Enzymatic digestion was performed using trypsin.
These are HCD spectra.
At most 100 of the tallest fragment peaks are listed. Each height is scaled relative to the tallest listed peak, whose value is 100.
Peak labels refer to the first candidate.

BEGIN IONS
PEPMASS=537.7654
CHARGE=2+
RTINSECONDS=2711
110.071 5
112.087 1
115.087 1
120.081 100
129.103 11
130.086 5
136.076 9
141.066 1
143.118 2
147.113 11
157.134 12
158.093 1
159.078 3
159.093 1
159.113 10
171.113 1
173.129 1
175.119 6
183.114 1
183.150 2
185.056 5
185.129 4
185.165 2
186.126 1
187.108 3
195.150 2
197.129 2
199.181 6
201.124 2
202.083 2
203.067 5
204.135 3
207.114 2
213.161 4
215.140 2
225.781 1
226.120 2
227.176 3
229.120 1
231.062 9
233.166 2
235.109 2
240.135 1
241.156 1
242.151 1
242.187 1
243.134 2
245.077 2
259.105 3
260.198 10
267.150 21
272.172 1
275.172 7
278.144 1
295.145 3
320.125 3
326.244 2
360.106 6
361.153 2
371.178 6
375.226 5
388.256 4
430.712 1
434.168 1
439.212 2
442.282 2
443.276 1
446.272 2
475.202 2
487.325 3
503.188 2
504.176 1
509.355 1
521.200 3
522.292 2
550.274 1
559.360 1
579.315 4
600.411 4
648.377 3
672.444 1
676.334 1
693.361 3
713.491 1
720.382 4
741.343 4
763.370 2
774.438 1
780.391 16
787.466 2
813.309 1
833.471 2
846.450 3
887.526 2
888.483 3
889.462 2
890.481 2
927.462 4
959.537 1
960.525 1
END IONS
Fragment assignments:
- 147.113: y1 +K
- 260.198: y2 +L
- 375.226: y3 +D
- 522.292: y4 +F
- 579.315: y5 +G
- 693.361: y6 +N
- 780.391: y7 +S
- 927.462: y8 +F
- 295.145: b2 +FF
- 129.103: y1-H2O
- 130.086: y1-NH3
- 242.187: y2-H2O
- 676.334: y6-NH3
- 763.370: y7-NH3
- 267.150: a2
- 201.124: internal DL-CO
- 202.083: internal SN
- 207.114: internal FS-CO
- 229.120: internal DL
- 235.109: internal FS
- 259.105: internal SNG
- 320.125: internal GFD
- 434.168: internal NGFD
- 120.081: Imm-F
Top hit: FFSNGFDLK (0.99)
Modifications: none
Elemental formula: C52H71N11O14
Cleavages seen: 8 of 8
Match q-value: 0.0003
Observed mass: 1073.516 Da